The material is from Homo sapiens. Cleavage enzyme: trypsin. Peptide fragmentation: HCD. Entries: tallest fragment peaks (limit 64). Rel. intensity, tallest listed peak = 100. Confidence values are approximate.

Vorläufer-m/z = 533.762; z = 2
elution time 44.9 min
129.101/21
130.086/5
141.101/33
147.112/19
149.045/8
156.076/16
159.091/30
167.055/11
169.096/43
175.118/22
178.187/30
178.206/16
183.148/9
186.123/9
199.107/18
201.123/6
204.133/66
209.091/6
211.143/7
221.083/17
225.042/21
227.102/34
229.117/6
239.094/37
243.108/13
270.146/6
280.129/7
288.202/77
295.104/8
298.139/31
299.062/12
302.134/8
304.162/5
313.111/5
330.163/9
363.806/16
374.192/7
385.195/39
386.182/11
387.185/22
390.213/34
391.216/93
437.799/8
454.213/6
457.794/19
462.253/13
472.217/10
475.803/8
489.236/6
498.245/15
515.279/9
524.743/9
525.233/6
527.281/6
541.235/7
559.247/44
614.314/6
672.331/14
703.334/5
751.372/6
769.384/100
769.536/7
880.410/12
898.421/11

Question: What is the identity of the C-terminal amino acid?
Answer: Residue: histidine (H).

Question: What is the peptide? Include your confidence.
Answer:
  APEPISTQSH - 99%

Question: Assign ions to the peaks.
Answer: y7 769.384, y5 559.247, b2 169.096, y7++ 385.195, a2 141.101, b3 298.139, y1 156.076, y9++ 498.245, y6 672.331, y2 243.108, y8-H2O 880.410, y8 898.421, y4 472.217, y5-H2O 541.235, y5++ 280.129, internal PISTQ 527.281, y9-H2O++ 489.236, y4-H2O 454.213, internal PISTQS 614.314, a3 270.146, y7-H2O 751.372